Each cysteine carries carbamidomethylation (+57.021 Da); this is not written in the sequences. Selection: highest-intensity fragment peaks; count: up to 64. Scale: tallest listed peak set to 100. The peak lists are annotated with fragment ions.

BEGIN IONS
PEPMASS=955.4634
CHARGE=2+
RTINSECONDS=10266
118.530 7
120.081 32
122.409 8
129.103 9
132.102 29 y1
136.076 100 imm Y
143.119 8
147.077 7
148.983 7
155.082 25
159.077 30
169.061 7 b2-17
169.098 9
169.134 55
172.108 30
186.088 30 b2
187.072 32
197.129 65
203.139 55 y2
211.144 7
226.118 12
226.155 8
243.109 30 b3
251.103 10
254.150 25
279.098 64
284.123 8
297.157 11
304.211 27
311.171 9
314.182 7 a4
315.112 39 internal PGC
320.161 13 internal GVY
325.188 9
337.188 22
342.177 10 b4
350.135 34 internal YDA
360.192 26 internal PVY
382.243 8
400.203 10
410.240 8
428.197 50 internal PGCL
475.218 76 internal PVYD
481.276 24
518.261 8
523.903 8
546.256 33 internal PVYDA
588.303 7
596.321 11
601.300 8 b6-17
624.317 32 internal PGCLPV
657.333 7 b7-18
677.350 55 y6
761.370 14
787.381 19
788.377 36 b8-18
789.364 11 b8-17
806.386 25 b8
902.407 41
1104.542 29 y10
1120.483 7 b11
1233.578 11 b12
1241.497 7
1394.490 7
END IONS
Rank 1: GQGVYLGMPGCLPVYDAL (strong)
Mods: only the fixed ones
Theoretical neutral mass: 1908.9114 Da
Precursor error: +0.4 ppm
Explained intensity: 52%
Cleavages seen: 8 of 17
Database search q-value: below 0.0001
Protein: Endoplasmic reticulum resident protein 29 (ERP29, P30040)
Order taken from the database: G1-Q2, Y5-M8, P9-C11, P13-D16

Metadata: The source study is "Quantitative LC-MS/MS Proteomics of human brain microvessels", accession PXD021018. Organism: Homo sapiens. Recorded for this sample: material: brain microvessels; extract: tryptic peptides (FASP). Proteolytic enzyme: trypsin. Fragmentation: HCD; instrument: Q Exactive HF.